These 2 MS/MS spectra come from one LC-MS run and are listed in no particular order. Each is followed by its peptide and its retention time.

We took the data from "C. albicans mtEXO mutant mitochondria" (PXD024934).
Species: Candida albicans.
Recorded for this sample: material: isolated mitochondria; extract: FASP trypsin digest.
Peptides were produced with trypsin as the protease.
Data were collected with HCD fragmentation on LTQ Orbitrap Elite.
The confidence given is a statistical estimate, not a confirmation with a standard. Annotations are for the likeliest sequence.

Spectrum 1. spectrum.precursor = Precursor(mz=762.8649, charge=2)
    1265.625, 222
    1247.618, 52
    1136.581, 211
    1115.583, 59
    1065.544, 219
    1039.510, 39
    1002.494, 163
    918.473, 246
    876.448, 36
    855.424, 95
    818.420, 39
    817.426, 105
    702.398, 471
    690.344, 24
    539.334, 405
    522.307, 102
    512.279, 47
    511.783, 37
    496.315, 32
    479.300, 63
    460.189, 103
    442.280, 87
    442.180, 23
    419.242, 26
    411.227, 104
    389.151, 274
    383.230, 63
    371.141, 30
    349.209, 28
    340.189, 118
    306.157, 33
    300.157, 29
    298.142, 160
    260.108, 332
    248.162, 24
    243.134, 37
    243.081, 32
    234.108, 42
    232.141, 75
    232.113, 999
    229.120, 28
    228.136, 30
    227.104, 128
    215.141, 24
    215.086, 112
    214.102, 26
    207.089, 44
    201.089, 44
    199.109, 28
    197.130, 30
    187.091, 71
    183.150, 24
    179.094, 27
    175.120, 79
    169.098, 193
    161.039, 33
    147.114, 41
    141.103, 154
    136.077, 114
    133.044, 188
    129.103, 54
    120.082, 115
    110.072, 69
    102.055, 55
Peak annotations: 175.12 = y1 +R, 232.14 = y2 +G, 442.28 = y4 +PL, 539.33 = y5 +P, 702.40 = y6 +Y, 817.43 = y7 +D, 918.47 = y8 +T, 1065.54 = y9 +F, 1136.58 = y10 +A, 1265.63 = y11 +E, 260.11 = b2 +C(cam)V, 389.15 = b3 +E, 460.19 = b4 +A, 522.31 = y5-NH3, 1247.62 = y11-H2O, 371.14 = b3-H2O, 442.18 = b4-H2O, 133.04 = a1, 232.11 = a2, 201.09 = internal EA, 229.12 = internal VE, 300.16 = internal VEA, 102.06 = imm E, 120.08 = imm F, 136.08 = imm Y
Peptide: C(cam)VEAFTDYPPLGR
Assignment confidence: 0.99
Recorded at 93.9 min

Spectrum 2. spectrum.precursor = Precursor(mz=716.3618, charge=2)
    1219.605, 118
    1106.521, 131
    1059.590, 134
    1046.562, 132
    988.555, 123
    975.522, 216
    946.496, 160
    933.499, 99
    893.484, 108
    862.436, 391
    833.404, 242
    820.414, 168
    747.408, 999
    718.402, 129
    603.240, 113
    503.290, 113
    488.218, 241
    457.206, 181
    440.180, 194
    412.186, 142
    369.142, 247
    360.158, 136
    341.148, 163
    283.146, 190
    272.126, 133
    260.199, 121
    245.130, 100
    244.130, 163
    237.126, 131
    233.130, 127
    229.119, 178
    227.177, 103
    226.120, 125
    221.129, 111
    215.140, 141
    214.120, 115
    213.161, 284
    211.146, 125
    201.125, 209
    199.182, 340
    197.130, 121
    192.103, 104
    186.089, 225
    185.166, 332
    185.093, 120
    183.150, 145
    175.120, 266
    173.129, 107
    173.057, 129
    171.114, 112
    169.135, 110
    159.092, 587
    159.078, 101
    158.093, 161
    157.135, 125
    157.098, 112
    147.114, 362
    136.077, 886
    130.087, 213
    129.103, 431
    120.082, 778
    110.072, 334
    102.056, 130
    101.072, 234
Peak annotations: 147.11 = y1 +K, 260.20 = y2 +I, 503.29 = y4 +DQ, 747.41 = y6 +PF, 862.44 = y7 +D, 975.52 = y8 +I, 1046.56 = y9 +A, 173.06 = b2 +N(deam)G, 272.13 = b3 +V, 457.21 = b5 +NA, 129.10 = y1-H2O, 130.09 = y1-NH3, 369.14 = b4-NH3, 440.18 = b5-NH3, 244.13 = a3, 360.16 = internal DPF, 488.22 = internal PFDQ, 101.07 = imm Q, 120.08 = imm F
Peptide: N(deam)GVNAIDPFDQIK
Assignment confidence: 0.95
Recorded at 117.6 min